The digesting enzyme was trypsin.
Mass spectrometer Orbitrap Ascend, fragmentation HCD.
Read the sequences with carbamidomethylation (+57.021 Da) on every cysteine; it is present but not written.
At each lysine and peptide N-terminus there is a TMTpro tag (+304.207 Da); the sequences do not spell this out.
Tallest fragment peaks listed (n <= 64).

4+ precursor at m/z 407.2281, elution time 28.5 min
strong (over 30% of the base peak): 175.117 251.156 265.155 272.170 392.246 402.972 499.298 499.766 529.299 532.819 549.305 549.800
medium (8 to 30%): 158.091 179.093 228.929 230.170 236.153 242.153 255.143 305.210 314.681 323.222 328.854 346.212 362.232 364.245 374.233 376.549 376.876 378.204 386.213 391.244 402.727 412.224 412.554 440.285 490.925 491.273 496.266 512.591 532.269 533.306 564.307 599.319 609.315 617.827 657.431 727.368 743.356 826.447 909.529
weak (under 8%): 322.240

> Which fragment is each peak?
175.12 = y1 +R | 272.17 = y2 +P | 386.21 = y3 +N | 499.30 = y4 +L | 743.36 = y6 +ED | 499.77 = y8++ +VR | 549.31 = y9++ +V | 617.83 = y10++ +H | 412.22 = y10+++ | 392.25 = b1 +S | 529.30 = b2 +H | 265.16 = b2++ | 564.31 = b7++ | 376.55 = b7+++ | 158.09 = y1-NH3 | 255.14 = y2-NH3 | 609.32 = y10-NH3++ | 364.25 = a1 | 402.73 = prec-H2O++++ | 402.97 = prec-NH3++++ | 305.21 = intact tag

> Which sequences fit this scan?
SHVVREDLNPR - 0.99

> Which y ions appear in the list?
y1, y2, y3, y4, y6, y8, y9 and y10.